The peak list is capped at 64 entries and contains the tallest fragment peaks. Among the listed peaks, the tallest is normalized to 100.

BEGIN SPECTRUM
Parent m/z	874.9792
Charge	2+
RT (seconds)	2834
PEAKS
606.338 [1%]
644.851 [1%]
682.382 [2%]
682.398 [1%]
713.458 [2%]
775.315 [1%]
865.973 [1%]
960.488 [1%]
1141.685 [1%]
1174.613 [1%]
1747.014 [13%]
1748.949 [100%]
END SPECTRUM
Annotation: b6 at 682.38, b8 at 960.49, b10 at 1174.61, precursor-H2O(2+) at 865.97, precursor at 1748.95
Interpretation: TVRPLDYDTILESVK (low)
Neutral mass: 1747.944 Da

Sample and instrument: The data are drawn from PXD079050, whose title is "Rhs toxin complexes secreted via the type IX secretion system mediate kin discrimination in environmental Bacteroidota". The sample under study is from Chryseobacterium nematophagum. Sample conditions: material: culture supernatant (secreted proteins); genotype: wild type; time: overnight culture; extract: TCA precipitation. Peptides were generated by digestion with trypsin. Which instrument? timsTOF HT.